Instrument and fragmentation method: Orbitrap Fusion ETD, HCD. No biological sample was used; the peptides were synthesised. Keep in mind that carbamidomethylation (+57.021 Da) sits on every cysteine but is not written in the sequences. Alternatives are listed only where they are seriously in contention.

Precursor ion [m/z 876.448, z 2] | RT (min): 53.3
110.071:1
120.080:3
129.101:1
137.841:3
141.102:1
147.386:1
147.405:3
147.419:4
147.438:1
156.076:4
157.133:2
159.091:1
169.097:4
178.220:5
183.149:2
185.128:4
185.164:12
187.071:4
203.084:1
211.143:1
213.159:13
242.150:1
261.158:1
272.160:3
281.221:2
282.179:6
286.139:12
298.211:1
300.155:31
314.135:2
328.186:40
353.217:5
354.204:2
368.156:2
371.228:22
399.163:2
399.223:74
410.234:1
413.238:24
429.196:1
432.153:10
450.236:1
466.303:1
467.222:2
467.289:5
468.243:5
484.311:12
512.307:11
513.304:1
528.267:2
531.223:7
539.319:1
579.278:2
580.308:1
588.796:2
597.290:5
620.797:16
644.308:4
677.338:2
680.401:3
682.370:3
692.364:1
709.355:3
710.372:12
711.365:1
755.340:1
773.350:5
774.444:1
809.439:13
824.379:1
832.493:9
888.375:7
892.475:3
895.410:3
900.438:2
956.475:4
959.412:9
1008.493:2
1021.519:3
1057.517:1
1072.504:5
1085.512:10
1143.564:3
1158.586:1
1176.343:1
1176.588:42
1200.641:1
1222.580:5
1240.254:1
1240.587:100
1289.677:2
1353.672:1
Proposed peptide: LVDAIPALADELVM(+15.99)EH (0.99)
Modified residues: oxidation on M14
Chemical formula: C77H126N18O26S
Matched intensity: 78%
Bond coverage: 12 of 15
Residues the ladder does not order: L1-V2, P6-A7, M14-E15
Peak identities: [(110.071, "imm H"), (141.102, "int(PA-CO)"), (156.076, "y1"), (157.133, "int(AI-CO)"), (169.097, "int(PA)"), (183.149, "int(IP-CO)"), (185.128, "int(AI)"), (185.164, "a2"), (187.071, "int(DA)"), (211.143, "int(IP)"), (213.159, "b2"), (282.179, "int(AIP)"), (286.139, "int(VDA)"), (300.155, "int(DAI)"), (328.186, "b3"), (353.217, "int(AIPA)"), (368.156, "y3-CH4SO"), (371.228, "a4"), (399.223, "b4"), (429.196, "int(LADE)"), (432.153, "y3"), (467.222, "y4-CH4SO"), (468.243, "int(PALAD)"), (484.311, "a5"), (512.307, "b5"), (513.304, "b5 iso1"), (531.223, "y4"), (580.308, "y5-CH4SO"), (588.796, "y11-CH4SO^2+"), (597.290, "int(PALADE)"), (620.797, "y11^2+"), (644.308, "y5"), (677.338, "y12^2+"), (680.401, "b7"), (709.355, "y6-CH4SO"), (755.340, "y6-H2O"), (773.350, "y6"), (824.379, "y7-CH4SO"), (888.375, "y7"), (895.410, "y8-CH4SO"), (959.412, "y8"), (1008.493, "y9-CH4SO"), (1072.504, "y9"), (1176.588, "y11-CH4SO"), (1222.580, "y11-H2O"), (1240.587, "y11"), (1289.677, "y12-CH4SO"), (1353.672, "y12")]